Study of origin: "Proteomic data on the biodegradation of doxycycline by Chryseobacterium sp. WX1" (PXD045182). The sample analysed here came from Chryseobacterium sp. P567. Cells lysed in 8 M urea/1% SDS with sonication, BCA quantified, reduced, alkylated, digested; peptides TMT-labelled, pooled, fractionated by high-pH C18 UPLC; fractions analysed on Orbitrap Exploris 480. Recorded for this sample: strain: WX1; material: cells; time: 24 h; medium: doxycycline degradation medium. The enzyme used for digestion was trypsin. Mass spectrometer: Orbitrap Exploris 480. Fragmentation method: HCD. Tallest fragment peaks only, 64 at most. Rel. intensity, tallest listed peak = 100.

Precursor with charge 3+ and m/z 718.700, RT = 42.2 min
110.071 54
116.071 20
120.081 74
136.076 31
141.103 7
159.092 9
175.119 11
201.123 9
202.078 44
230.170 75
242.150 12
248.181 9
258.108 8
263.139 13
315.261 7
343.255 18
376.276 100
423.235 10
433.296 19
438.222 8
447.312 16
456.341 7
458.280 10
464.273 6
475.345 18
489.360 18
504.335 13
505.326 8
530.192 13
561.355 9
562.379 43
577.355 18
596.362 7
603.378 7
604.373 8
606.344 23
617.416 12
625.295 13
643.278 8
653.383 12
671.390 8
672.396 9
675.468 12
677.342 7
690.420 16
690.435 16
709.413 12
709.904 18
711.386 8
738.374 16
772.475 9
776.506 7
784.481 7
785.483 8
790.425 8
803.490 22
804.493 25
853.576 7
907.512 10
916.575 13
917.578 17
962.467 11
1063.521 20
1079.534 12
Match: (+229.16)-FSIIC(+57.02)NDLSHLSDFTR
Certainty: very strong, 98%
Lower-ranked matches: none close
Modified residues: a TMT 6/10/11-plex tag on the N-terminus and carbamidomethylation on C5
Elemental formula: C92[13C]4H149N24[15N]O29S
Calculated monoisotopic mass: 2153.0778 Da
Share of listed intensity explained: 29%
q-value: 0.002
Neutral mass: 2153.078 Da
Stretches of unproven order: F1-S2, C5-D7, S12-D13, F14-T15
Annotation: 110.071 -> Imm-H, 120.081 -> Imm-F, 175.119 -> y1, 230.170 -> intact tag, 423.235 -> y3, 438.222 -> y7++, 464.273 -> b2, 577.355 -> b3, 625.295 -> y5, 690.435 -> b4, 738.374 -> y6, 962.467 -> y8, 1079.534 -> b7